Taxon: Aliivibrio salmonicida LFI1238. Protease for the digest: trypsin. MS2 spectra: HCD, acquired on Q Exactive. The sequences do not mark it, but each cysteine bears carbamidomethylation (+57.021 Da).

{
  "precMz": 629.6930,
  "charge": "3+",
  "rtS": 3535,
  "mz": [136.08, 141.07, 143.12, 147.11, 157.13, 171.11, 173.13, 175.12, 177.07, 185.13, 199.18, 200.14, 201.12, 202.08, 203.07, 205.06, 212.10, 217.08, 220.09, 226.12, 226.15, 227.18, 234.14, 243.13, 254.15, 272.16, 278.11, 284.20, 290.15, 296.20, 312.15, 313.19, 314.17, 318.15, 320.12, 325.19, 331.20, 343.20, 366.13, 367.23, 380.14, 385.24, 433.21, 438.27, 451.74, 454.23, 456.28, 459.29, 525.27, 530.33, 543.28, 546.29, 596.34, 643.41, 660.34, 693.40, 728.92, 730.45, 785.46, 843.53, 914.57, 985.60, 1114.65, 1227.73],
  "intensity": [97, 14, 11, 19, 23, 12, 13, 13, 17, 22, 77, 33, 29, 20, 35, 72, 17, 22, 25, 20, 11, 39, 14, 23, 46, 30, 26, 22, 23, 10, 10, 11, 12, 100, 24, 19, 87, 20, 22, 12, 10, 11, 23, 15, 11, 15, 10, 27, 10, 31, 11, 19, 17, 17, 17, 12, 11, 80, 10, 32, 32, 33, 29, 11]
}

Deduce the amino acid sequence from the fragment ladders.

Since the precursor at m/z 629.6930 has charge 3+, its neutral mass is 1886.057 Da.

The y series is read from the C-terminus and starts from water plus a proton (19.018):
y1 147.11: +128.09 = K
y2 234.14: +87.03 = S
y3 331.20: +97.06 = P
y4 459.29: +128.09 = K
y5 530.33: +71.04 = A
y6 643.41: +113.08 = L/I
y7 730.45: +87.04 = S
y8 843.53: +113.08 = L/I
y9 914.57: +71.04 = A
y10 985.60: +71.03 = A
y11 1114.65: +129.05 = E
y12 1227.73: +113.08 = L/I
How far from the last y ion to MH+? 659.33 = a gap that this step does not resolve

b ladder as read from the N-terminus, with a proton (1.007) as the base:
b2 205.06: +204.05 = a gap that fits G + M(+15.99) (order open)
b3 318.15: +113.09 = L/I
b? 660.34: +342.19 = a gap that fits R + W (order open)

Partial sequence: <gap 204.05>L<gap 342.19>LEAALSLAKPSK. L stands for leucine or isoleucine, which have the same mass.

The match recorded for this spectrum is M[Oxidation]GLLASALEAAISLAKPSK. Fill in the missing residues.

The gap of 204.05 is M[Oxidation]G, calculated 204.057.
The gap of 342.19 is LASA, calculated 342.190.
Whole peptide: calculated 1886.055 Da, measured 1886.057.

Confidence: 99%
Fragment ions: 147.11 -> y1; 234.14 -> y2; 331.20 -> y3; 459.29 -> y4; 530.33 -> y5; 643.41 -> y6; 730.45 -> y7; 843.53 -> y8; 914.57 -> y9; 985.60 -> y10; 1114.65 -> y11; 1227.73 -> y12; 693.40 -> y14^2; 728.92 -> y15^2; 785.46 -> y16^2; 205.06 -> b2; 318.15 -> b3; 660.34 -> b7; 313.19 -> y3-18; 314.17 -> y3-17; 141.07 -> b2-64; 254.15 -> b3-64; 367.23 -> b4-64; 438.27 -> b5-64; 596.34 -> b7-64; 177.07 -> a2; 290.15 -> a3; 143.12 -> int GL-28; 157.13 -> int LA-28; 171.11 -> int GL; 173.13 -> int IS-28; 185.13 -> int LA; 199.18 -> int LL-28; 200.14 -> int AK; 201.12 -> int IS; 226.15 -> int KP; 227.18 -> int LL; 243.13 -> int LE; 272.16 -> int LAS; 284.20 -> int GLL; 343.20 -> int LASA; 385.24 -> int LLAS